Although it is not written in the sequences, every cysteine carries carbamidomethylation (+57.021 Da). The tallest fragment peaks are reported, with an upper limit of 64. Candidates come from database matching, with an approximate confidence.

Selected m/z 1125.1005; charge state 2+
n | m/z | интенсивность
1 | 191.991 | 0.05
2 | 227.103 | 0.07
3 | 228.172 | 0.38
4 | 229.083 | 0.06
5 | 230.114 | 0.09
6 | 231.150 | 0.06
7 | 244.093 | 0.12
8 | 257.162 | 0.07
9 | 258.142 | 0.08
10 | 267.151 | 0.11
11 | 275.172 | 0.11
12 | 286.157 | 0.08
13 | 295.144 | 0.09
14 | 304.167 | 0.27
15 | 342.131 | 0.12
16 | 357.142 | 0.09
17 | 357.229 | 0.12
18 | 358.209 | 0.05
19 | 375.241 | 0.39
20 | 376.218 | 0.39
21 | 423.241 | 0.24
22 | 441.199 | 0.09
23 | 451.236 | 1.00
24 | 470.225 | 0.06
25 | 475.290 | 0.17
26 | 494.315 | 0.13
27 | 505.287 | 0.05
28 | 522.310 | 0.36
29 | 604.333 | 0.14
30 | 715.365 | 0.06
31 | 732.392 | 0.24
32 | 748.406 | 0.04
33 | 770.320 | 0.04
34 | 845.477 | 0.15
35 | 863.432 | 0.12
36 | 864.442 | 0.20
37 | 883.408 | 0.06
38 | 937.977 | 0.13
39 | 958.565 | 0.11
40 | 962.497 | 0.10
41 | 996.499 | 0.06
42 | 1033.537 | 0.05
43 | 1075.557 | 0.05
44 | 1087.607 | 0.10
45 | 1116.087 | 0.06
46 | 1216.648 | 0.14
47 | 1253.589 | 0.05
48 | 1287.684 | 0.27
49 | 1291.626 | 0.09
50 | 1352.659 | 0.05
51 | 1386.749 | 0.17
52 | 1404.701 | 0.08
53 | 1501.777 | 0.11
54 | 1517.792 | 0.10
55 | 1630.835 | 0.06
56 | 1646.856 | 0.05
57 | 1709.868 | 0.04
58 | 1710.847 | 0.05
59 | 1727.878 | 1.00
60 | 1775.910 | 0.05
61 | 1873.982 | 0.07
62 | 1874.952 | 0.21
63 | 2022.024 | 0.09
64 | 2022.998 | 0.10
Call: VKFFPEDVAEELIQEVTQK, 99%
Error: +10.5 ppm | Matched intensity: 76% | Cleavages seen: 17 of 18 | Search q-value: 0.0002 | Organism: Nematostella vectensis | Order taken from the database: Q18-K19
Peak labels: 275.172 = y2 +QK, 376.218 = y3 +T, 475.290 = y4 +V, 604.333 = y5 +E, 732.392 = y6 +Q, 845.477 = y7 +I, 958.565 = y8 +L, 1087.607 = y9 +E, 1216.648 = y10 +E, 1287.684 = y11 +A, 1386.749 = y12 +V, 1501.777 = y13 +D, 1630.835 = y14 +E, 1727.878 = y15 +P, 864.442 = y15 2+, 1874.952 = y16 +F, 937.977 = y16 2+, 2022.024 = y17 +F, 1075.557 = y18 2+ +K, 228.172 = b2 +VK, 375.241 = b3 +F, 522.310 = b4 +F, 748.406 = b6 +PE, 863.432 = b7 +D, 962.497 = b8 +V, 1033.537 = b9 +A, 1291.626 = b11 +EE, 1404.701 = b12 +L, 1517.792 = b13 +I, 1873.982 = b16 +QEV, 257.162 = y2-H2O, 258.142 = y2-NH3, 715.365 = y6-NH3, 1709.868 = y15-H2O, 1710.847 = y15-NH3, 357.229 = b3-H2O, 358.209 = b3-NH3, 505.287 = b4-NH3, 494.315 = a4, 1116.087 = precursor-H2O 2+, 227.103 = int. PE, 230.114 = int. TQ, 267.151 = int. FF-CO, 295.144 = int. FF, 342.131 = int. PED, 423.241 = int. KFF, 441.199 = int. PEDV

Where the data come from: Origin (species): Nematostella vectensis. The sample: material: whole polyps (3 females pooled); strain: North Carolina population; treatment: control (20 °C, normal conditions). The peptides come from proteins digested with trypsin. The measurements used Q Exactive as the mass spectrometer and HCD for fragmentation.